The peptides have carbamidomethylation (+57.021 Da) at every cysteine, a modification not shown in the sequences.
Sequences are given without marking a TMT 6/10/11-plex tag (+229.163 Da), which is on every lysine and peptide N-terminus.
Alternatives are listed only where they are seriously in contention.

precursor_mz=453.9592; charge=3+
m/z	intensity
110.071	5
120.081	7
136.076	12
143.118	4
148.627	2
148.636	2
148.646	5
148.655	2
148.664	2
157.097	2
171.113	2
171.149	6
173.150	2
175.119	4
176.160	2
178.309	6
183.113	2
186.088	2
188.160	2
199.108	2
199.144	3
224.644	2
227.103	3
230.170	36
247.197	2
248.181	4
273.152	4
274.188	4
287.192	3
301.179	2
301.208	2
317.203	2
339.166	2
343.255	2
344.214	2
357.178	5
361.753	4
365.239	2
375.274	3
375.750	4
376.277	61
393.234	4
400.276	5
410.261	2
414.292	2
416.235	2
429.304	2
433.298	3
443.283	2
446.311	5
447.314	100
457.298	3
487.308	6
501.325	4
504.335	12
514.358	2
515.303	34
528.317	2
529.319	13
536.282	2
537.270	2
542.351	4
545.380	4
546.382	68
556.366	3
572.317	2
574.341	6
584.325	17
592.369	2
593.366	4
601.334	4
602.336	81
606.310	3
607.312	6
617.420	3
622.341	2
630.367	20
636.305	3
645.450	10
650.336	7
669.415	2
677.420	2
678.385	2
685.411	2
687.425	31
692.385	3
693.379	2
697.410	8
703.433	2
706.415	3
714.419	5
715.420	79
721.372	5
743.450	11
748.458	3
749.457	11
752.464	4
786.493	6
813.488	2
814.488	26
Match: GIDSLVVAK
Confidence in the match: 0.99
Molecular formula: C56[13C]8H112N12[15N]2O17; Calculated monoisotopic mass: 1358.8539 Da; Intensity explained: 67%; Bond coverage: 8 of 8; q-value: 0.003; Protein match: Protein disulfide isomerase-like 1-3 (PDIL1-3, Q8VX13); Residues: 486-494; Species: Arabidopsis thaliana; Order not shown by the fragments: none
Marked peaks: 376.277 -> y1; 447.314 -> y2; 546.382 -> y3; 645.450 -> y4; 287.192 -> b1; 400.276 -> b2; 515.303 -> b3; 602.336 -> b4; 715.420 -> b5; 814.488 -> b6; 429.304 -> y2-H2O; 584.325 -> b4-H2O; 697.410 -> b5-H2O; 487.308 -> a3; 574.341 -> a4; 687.425 -> a5; 786.493 -> a6; 143.118 -> int. VA-CO; 171.113 -> int. VA; 171.149 -> int. VV-CO; 199.144 -> int. VV; 230.170 -> cleaved tag

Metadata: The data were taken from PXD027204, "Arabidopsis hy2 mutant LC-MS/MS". Species: Arabidopsis thaliana. Conditions of this sample: strain: Col-4; material: seedlings; genotype: wild type; medium: half-strength Murashige and Skoog, 1% sucrose, agar; fraction: 5. Protease: trypsin. The measurements used Orbitrap Fusion Lumos as the mass spectrometer and HCD for fragmentation.